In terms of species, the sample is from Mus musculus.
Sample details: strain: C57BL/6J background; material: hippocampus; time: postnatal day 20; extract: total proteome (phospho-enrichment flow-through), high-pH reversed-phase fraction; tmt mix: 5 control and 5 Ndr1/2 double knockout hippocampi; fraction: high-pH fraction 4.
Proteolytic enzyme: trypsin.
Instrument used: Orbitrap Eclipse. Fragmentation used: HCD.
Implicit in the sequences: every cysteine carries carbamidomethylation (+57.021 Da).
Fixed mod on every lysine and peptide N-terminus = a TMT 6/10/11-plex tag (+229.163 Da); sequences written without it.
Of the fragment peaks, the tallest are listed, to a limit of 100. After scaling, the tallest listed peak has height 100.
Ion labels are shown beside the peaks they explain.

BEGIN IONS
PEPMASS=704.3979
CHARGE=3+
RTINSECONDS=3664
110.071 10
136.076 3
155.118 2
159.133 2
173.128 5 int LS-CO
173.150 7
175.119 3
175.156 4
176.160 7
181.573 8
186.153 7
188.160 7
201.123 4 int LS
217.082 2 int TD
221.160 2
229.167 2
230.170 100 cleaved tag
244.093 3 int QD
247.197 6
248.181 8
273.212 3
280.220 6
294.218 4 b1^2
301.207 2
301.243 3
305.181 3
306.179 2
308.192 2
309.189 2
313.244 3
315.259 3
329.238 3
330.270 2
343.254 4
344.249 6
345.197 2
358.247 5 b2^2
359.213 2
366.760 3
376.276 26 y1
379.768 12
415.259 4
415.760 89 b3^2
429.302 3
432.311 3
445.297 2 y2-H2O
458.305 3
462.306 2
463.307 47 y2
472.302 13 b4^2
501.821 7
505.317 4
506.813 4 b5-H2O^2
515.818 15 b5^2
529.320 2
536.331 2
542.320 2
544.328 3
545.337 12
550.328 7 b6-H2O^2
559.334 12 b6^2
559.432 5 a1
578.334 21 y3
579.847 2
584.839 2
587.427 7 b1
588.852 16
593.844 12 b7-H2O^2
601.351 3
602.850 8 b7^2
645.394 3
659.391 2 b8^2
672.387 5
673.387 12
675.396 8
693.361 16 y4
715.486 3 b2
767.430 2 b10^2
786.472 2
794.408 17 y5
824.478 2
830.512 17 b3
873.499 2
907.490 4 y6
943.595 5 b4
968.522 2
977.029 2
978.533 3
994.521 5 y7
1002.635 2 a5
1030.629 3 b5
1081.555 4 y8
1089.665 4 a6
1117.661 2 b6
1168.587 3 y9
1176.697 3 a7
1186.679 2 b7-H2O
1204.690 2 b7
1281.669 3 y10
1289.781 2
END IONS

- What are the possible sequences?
  KQDLSSSLTDDSK (99%)

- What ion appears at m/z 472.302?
  The signal at m/z 472.302 corresponds to b4^2, namely the first 4 residues (KQDL), charge 2+.

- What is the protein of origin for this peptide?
  Dual E2 ubiquitin-conjugating enzyme/E3 ubiquitin-protein ligase BIRC6 (Birc6, O88738), residues 3608 to 3620.

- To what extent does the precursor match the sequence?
  Since the calculated m/z is 704.3981, the error works out to -0.4 ppm.

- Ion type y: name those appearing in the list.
  y1, y2, y3, y4, y5, y6, y7, y8, y9 and y10.